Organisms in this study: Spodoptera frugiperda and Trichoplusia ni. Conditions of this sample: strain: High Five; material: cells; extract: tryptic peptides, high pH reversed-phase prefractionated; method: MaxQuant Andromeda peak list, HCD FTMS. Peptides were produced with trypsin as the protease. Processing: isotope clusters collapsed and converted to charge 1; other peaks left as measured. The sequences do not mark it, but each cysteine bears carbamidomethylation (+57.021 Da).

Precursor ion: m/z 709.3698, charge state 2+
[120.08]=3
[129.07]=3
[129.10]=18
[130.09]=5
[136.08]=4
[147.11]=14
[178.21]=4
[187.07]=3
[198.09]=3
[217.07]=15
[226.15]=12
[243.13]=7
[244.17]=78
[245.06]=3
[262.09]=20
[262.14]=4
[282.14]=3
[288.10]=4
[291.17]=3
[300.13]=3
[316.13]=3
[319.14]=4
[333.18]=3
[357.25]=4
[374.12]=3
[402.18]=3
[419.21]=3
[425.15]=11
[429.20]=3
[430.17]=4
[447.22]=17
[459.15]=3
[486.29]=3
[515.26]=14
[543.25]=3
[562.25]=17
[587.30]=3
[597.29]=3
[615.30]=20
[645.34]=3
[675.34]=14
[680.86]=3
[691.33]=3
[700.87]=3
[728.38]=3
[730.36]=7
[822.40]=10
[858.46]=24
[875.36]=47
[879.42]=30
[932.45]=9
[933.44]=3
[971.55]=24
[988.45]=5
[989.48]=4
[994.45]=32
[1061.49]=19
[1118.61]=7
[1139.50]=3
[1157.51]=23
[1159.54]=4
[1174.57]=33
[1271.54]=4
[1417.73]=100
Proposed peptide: GAGNFIKEDELPK
How sure: very strong, 99%
Mods: none; Error: +0.1 ppm; Share of listed intensity explained: 52%; Bond coverage: 10 of 12; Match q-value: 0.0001; Observed mass: 1416.725 Da; Order not shown by the fragments: G3-N4, E8-D9
Annotation:
- 147.11: y1
- 244.17: y2
- 357.25: y3
- 486.29: y4
- 730.36: y6
- 858.46: y7
- 971.55: y8
- 1118.61: y9
- 645.34: y11²⁺
- 680.86: y12²⁺
- 129.07: b2
- 300.13: b4
- 932.45: b9
- 1061.49: b10
- 1174.57: b11
- 129.10: y1-H2O
- 130.09: y1-NH3
- 226.15: y2-H2O
- 430.17: b5-NH3
- 543.25: b6-NH3
- 700.87: parent-NH3²⁺
- 1417.73: parent
- 319.14: int GNF
- 374.12: int EDE
- 120.08: imm(F)